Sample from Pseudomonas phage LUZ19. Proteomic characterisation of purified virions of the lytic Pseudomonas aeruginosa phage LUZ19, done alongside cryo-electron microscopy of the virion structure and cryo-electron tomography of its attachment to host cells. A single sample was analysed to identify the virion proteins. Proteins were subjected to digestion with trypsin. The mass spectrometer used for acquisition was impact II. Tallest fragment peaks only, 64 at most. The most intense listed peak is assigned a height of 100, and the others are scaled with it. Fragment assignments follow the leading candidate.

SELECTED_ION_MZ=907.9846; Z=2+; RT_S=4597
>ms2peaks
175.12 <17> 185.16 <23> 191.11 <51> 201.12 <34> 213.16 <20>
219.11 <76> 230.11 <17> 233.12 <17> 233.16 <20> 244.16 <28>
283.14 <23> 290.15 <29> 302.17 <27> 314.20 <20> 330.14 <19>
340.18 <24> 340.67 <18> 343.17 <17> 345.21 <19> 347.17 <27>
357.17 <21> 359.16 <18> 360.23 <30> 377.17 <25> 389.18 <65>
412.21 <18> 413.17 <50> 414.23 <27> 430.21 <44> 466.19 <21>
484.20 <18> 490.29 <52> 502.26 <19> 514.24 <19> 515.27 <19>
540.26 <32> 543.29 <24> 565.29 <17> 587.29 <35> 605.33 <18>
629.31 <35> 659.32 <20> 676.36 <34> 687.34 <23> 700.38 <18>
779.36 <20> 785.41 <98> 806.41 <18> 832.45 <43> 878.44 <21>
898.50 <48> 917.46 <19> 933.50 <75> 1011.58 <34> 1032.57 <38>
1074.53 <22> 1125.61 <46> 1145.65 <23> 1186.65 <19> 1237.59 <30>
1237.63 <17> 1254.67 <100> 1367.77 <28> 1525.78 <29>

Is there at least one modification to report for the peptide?
Modifications to report: none.

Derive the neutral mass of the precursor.
The value is 1813.955 Da, the product of (m/z − 1.00728) and 2.

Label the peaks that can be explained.
- y6, 629.31
- y7 +R, 785.41
- y8 +I, 898.50
- y9 +L, 1011.58
- y10 +N, 1125.61
- y11 +E, 1254.67
- y12 +I, 1367.77
- b2 +AF, 219.11
- b3 +A, 290.15
- b4 +G, 347.17
- b9, 917.46
- b11 +IR, 1186.65
- y11-NH3, 1237.63
- b5-H2O, 430.21
- b6-H2O, 543.29
- int PLEEA, 540.26

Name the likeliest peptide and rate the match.
AFAGTIENLIRPLEEAA
Confidence in the match: 99%

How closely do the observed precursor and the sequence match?
That is an error of -1.5 ppm, since the calculated m/z is 907.9860.